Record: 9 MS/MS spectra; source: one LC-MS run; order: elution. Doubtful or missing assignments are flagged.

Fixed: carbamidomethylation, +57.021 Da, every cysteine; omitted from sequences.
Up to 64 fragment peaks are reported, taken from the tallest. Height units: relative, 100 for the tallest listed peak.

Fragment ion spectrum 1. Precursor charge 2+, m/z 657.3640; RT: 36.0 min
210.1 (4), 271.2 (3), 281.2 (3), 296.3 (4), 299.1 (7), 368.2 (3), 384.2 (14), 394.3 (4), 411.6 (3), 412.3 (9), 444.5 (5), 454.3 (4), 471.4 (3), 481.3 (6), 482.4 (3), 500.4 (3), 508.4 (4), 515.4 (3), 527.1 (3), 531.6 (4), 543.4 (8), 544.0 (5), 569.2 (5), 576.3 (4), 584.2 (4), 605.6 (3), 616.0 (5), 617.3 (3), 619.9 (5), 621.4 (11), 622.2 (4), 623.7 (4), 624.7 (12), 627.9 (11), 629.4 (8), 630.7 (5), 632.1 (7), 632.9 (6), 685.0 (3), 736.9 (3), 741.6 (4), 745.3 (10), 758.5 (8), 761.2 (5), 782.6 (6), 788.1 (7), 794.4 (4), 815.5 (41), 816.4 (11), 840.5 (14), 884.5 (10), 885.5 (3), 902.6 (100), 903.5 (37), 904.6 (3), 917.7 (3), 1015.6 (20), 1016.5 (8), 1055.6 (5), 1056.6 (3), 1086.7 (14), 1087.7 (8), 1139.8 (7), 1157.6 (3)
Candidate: (+27.99)-KAAISGENAGLVR, 85%; or K(+27.99)AAISGENAGLVR, 5%
Peak annotations (top candidate): 210.1 [b2-H2O]; 271.2 [a3]; 281.2 [b3-H2O]; 384.2 [a4]; 394.3 [b4-H2O]; 412.3 [b4]; 444.5 [y4]; 471.4 [a5]; 481.3 [b5-H2O]; 508.4 [y10++]; 515.4 [y5]; 629.4 [y6]; 758.5 [y7]; 815.5 [y8]; 816.4 [y8 iso1]; 884.5 [y9-H2O]; 902.6 [y9]; 903.5 [y9 iso1]; 1015.6 [y10]; 1016.5 [y10 iso1]; 1086.7 [y11]; 1087.7 [y11 iso1]; 1157.6 [y12]

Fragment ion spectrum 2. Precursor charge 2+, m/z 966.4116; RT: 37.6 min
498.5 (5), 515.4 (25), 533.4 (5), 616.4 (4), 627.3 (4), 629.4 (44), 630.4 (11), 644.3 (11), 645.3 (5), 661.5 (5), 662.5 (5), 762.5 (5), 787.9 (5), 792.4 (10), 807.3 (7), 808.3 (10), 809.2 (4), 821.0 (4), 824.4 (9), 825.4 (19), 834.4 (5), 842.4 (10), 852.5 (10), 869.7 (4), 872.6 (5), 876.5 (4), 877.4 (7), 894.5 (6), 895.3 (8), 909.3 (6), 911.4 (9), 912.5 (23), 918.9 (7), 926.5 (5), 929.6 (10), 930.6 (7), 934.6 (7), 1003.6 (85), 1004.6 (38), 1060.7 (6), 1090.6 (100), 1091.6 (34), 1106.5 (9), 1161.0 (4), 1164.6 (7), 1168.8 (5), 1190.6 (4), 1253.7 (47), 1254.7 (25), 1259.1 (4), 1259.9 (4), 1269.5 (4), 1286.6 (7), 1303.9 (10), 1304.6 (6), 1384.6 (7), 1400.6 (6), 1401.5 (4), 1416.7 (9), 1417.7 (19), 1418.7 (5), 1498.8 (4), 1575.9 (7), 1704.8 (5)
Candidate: NNEGTYYSPNYNPQS(+27.99)R, 85%
Peak annotations: 515.4 [y4]; 627.3 [y10++]; 629.4 [y5]; 630.4 [y5 iso1]; 662.5 [b6-NH3]; 787.9 [y13++]; 792.4 [y6]; 824.4 [b7-H2O]; 825.4 [b7-NH3]; 842.4 [b7]; 852.5 [y14++]; 911.4 [b8-H2O]; 912.5 [b8-NH3]; 929.6 [b8]; 1003.6 [y8]; 1004.6 [y8 iso1]; 1090.6 [y9]; 1091.6 [y9 iso1]; 1253.7 [y10]; 1254.7 [y10 iso1]; 1286.6 [b11-NH3]; 1400.6 [b12-NH3]; 1401.5 [b12-NH3 iso1]; 1416.7 [y11]; 1417.7 [b12]; 1418.7 [b12 iso1]

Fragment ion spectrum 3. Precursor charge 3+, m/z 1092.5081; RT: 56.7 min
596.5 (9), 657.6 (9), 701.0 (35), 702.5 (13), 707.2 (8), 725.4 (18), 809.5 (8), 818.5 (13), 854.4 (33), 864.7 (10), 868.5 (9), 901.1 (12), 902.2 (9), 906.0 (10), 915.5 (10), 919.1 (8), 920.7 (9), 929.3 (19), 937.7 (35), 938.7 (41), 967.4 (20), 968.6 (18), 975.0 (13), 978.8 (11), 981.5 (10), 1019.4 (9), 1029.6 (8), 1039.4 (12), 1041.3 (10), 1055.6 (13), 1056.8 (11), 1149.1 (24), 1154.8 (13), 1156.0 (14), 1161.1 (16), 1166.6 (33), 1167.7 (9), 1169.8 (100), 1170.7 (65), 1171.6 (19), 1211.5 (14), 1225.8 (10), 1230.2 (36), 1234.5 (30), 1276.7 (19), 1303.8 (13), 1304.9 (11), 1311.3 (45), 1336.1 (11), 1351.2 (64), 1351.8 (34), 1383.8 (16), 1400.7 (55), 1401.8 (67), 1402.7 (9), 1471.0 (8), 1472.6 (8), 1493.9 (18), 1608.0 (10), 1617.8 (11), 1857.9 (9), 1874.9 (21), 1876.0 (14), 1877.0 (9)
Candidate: WSAETPHKPQ(+0.98)FTFTSEPHAQLEENFCR, 75%; or WSAETPHKPQFTFTSEPHAQLEENFCR isolated at M+1, 5%
Peak annotations (top candidate): 701.0 [y11++]; 707.2 [y5-H2O]; 725.4 [y5]; 809.5 [b7]; 854.4 [y6]; 937.7 [b8]; 938.7 [b16++]; 967.4 [y7]; 981.5 [b25+++]; 1055.6 [b18++]; 1161.1 [y19-H2O++]; 1166.6 [y9]; 1167.7 [y9 iso1]; 1169.8 [y19++]; 1211.5 [b21++]; 1234.5 [y20++]; 1351.2 [y22++]; 1400.7 [y11]; 1401.8 [y23++]; 1857.9 [b16-H2O]

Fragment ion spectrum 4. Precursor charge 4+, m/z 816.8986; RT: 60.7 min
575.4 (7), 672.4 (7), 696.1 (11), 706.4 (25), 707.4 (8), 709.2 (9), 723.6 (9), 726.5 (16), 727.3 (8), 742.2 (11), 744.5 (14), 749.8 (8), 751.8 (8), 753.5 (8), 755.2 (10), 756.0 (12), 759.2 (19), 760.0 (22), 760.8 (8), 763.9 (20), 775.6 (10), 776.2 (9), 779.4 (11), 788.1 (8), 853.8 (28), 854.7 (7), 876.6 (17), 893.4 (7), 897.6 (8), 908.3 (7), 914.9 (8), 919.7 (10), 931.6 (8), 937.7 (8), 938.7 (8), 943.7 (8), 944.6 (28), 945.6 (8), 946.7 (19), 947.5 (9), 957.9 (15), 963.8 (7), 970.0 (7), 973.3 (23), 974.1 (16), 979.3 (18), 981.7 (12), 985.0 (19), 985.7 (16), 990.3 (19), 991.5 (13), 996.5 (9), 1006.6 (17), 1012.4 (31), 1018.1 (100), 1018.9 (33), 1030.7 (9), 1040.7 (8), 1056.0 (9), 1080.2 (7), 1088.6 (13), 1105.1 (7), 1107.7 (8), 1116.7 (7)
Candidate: VLVDHFGYTKDDKHEQDM(+15.99)VN(+0.98)GIMLSVEK, 55%; or VLVDHFGYTKDDKHEQDM(+15.99)VNGIMLSVEK isolated at M+1, 35%; or VLVDHFGYTKDDKHEQ(+0.98)DM(+15.99)VNGIMLSVEK, 5%
Peak annotations (top candidate): 575.4 [y5]; 706.4 [y6]; 707.4 [y6 iso1]; 760.0 [b13++]; 876.6 [y8]; 931.6 [b8]; 991.5 [y9]; 1012.4 [y26-H2O+++]; 1018.1 [y26+++]

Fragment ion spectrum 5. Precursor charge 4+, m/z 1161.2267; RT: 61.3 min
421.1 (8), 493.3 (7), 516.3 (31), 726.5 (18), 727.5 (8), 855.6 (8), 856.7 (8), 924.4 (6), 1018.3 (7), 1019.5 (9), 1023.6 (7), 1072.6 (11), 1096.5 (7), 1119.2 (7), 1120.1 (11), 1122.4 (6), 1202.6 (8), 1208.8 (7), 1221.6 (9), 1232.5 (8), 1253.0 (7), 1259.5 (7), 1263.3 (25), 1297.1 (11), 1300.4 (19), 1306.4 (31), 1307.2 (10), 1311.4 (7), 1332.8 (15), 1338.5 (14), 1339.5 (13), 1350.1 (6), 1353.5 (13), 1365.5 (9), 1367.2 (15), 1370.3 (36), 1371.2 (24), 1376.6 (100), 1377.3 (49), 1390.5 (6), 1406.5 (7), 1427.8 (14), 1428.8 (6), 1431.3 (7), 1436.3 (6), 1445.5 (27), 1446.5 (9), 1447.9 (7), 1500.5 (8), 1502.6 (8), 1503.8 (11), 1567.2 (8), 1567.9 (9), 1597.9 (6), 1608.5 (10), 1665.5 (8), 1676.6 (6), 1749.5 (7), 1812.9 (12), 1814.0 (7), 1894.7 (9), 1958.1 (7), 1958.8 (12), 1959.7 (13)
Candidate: HLVCNGDQDCLDGSDEDDCEDVRAIDEDCSQYEPIPGSQK isolated at M+1, 80%
Peak annotations: 516.3 [y5]; 726.5 [y7]; 727.5 [y7 iso1]; 855.6 [y8]; 924.4 [b8]; 1023.6 [b18++]; 1072.6 [y28+++]; 1096.5 [y19++]; 1208.8 [b31+++]; 1338.5 [b34+++]; 1353.5 [b23++]; 1436.3 [b25-H2O++]; 1445.5 [b25++]; 1502.6 [b26++]; 1567.2 [b27++]; 1665.5 [y29++]; 1958.1 [b33++]

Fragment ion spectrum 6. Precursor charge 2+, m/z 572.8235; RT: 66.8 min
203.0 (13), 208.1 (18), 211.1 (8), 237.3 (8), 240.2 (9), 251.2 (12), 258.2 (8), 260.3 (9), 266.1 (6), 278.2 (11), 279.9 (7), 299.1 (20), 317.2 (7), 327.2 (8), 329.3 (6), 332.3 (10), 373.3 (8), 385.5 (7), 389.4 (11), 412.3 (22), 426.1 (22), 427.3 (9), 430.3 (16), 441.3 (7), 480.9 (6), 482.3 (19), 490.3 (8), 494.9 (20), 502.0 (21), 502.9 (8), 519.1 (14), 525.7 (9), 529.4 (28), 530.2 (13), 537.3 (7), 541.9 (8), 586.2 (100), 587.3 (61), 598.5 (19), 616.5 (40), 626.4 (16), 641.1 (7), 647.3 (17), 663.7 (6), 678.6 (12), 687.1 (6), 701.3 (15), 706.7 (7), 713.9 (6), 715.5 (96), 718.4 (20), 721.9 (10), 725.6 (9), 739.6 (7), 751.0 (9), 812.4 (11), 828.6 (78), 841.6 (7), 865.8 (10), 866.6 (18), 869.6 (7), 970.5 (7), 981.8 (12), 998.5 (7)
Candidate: (+27.99)-KCLVNLIEK, 65%; or K(+27.99)CLVNLIEK, 25%
Peak annotations (top candidate): 258.2 [y2-H2O]; 317.2 [b2]; 389.4 [y3]; 412.3 [b3-H2O]; 430.3 [b3]; 494.9 [y8++]; 529.4 [b4]; 530.2 [b4 iso1]; 616.5 [y5]; 626.4 [b5-NH3]; 715.5 [y6]; 739.6 [b6-NH3]; 828.6 [y7]; 841.6 [a7]; 869.6 [b7]; 998.5 [b8]

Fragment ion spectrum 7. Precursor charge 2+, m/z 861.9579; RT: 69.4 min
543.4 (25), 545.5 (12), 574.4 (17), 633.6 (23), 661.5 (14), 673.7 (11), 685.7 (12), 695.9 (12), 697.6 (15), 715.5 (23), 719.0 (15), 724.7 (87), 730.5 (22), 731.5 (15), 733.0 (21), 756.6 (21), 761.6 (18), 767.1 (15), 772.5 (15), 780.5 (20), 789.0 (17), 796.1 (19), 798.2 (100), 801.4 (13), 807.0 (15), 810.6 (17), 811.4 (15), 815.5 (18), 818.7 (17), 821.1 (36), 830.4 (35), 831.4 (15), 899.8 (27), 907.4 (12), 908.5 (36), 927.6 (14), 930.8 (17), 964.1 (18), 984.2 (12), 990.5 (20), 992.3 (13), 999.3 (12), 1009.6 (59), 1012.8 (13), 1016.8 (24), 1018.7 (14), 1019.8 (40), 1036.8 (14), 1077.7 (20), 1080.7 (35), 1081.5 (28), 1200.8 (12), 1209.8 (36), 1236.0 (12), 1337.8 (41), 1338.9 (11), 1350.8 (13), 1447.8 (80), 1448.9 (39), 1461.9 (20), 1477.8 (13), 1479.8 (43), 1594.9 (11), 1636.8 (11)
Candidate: KFPS(+27.99)GTFEQVSQLVK, 85%
Peak annotations: 545.5 [b5]; 574.4 [y5]; 724.7 [y13++]; 789.0 [b14++ or y14-H2O++]; 798.2 [y14++]; 801.4 [y7]; 1077.7 [y9]; 1350.8 [y12]; 1447.8 [y13]; 1448.9 [y13 iso1]; 1477.8 [b13]; 1594.9 [y14]

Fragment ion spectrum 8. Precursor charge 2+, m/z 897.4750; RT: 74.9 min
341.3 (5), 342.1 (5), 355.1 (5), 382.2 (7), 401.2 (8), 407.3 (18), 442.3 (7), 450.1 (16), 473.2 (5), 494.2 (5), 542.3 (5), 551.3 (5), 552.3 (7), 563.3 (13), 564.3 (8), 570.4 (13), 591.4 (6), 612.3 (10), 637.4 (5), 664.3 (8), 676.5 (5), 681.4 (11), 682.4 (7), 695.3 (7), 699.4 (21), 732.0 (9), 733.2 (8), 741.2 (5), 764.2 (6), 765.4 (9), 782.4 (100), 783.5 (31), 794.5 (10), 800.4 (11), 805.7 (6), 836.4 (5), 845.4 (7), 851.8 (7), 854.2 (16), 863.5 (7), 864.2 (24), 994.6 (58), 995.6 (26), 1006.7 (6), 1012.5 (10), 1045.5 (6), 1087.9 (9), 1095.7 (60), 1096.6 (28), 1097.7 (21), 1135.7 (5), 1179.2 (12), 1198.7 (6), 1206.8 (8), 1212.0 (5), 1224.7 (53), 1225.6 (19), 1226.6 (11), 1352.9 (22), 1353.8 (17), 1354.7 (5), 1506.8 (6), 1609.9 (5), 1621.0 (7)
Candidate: SPEQQETVLD(-18.01)GNLIIR, 70%; or SPEQQET(-18.01)VLDGNLIIR, 20%
Peak annotations (top candidate): 401.2 [y3]; 442.3 [b4]; 542.3 [a5]; 552.3 [b5-H2O]; 570.4 [b5]; 681.4 [b6-H2O]; 699.4 [b6]; 732.0 [y13-H2O++]; 741.2 [y13++]; 765.4 [y7-NH3]; 782.4 [y7]; 783.5 [y7 iso1]; 800.4 [b7]; 805.7 [y14++]; 854.2 [y15++]; 994.6 [y9]; 995.6 [y9 iso1]; 1012.5 [b9]; 1095.7 [y10]; 1096.6 [y10 iso1]; 1206.8 [y11-H2O]; 1224.7 [y11]; 1225.6 [y11 iso1]; 1352.9 [y12]; 1353.8 [y12 iso1]; 1506.8 [b14]; 1609.9 [y14]

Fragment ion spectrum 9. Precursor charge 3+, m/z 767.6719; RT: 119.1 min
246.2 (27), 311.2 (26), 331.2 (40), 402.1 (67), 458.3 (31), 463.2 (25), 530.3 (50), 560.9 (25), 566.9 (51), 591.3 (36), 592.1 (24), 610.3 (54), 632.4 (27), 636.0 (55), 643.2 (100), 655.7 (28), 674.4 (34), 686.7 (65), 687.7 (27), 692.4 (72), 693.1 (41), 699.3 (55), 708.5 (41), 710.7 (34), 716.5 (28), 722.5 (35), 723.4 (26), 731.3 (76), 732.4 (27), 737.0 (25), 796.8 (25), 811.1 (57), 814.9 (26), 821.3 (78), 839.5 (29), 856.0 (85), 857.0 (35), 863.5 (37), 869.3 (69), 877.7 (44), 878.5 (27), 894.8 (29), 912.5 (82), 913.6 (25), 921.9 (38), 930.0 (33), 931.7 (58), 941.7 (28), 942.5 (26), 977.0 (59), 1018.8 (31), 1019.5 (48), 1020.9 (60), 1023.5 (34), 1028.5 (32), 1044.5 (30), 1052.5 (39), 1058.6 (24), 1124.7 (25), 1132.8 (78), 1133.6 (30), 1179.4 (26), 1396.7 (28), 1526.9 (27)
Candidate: (+27.99)-AACAQLNDFLQEYGTQGCQV, 90%
Peak annotations: 246.2 [y2]; 331.2 [b3]; 402.1 [b4]; 463.2 [y4]; 530.3 [b5]; 566.9 [b10++]; 591.3 [y5]; 643.2 [b6]; 692.4 [y6]; 856.0 [b15++]; 912.5 [y8]; 913.6 [y8 iso1]; 1019.5 [b9]; 1028.5 [b18++]; 1132.8 [b10]

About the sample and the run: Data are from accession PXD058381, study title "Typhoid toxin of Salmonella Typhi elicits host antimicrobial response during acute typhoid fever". Taxon: Homo sapiens. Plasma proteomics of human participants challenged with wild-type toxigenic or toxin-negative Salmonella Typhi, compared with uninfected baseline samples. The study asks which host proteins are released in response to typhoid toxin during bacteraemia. Plasma immunodepleted of 14 abundant proteins (MARS-14), acetone precipitated, S-Trap trypsin digestion; nanoLC (125 min gradient, C18) on Orbitrap Elite, label-free quantification with MaxQuant. Protease: trypsin. Acquired on LTQ Orbitrap Elite with CID. Low-resolution MS/MS; allow 0.5 m/z on fragment masses.